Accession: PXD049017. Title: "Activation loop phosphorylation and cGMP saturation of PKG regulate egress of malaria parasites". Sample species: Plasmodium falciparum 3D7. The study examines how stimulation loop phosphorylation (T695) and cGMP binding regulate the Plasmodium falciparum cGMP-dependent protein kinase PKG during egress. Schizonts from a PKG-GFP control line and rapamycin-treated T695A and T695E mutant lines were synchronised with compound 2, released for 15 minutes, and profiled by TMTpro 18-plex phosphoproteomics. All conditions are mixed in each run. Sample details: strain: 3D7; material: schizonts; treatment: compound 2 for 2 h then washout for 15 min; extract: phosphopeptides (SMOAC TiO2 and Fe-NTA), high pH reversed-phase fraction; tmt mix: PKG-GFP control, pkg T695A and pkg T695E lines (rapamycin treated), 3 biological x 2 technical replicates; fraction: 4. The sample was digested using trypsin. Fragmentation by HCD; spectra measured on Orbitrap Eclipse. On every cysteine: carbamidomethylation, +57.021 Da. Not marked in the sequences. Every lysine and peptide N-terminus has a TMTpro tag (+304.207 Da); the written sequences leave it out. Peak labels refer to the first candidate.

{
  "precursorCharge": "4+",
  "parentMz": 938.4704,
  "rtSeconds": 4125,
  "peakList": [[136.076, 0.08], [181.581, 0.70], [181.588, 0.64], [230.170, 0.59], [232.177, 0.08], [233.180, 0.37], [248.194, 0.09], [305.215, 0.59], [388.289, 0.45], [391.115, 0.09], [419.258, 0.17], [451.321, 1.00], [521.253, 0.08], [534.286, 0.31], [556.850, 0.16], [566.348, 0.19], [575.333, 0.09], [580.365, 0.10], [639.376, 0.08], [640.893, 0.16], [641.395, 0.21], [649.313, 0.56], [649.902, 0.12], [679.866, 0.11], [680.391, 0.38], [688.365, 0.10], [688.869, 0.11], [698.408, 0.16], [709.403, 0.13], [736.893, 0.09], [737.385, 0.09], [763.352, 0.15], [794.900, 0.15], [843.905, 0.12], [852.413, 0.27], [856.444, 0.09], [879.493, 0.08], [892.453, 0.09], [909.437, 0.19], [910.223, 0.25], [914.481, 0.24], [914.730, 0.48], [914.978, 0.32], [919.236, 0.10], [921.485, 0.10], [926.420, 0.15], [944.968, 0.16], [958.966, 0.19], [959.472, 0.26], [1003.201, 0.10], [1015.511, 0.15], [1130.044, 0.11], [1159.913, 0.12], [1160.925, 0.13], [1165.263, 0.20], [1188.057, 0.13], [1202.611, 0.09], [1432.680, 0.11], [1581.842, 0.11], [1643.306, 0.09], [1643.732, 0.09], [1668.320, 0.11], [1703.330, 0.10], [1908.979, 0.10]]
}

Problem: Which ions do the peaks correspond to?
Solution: 451.32 [y1 +K]; 566.35 [y2 +D]; 680.39 [y3 +N]; 556.85 [y4^2+ +K]; 419.26 [b1 +N]; 534.29 [b2 +D]; 649.31 [b3 +D]; 763.35 [b4 +N]; 926.42 [b5 +Y]; 679.87 [b6^2+ +K]; 736.89 [b7^2+ +N]; 640.89 [y6-H3PO4^2+]; 698.41 [y7-H3PO4^2+]; 136.08 [immonium Y]; 305.22 [tag ion]; 641.40 [y6-H3PO4^2+ isotope]

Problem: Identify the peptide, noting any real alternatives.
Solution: NDDNYKNDDNVINDDS[Phospho]VKNDK (secure)

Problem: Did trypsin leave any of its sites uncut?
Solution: 2 missed: after K6 and K18.

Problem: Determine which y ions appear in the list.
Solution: y1, y2, y3 and y4.

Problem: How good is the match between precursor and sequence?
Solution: Calculated m/z 938.4705 implies an error of -0.1 ppm.

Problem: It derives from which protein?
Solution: Probable cytosolic iron-sulfur protein assembly protein CIAO1 homolog (PF3D7_1209400, Q8I5V5), residues 252 to 272.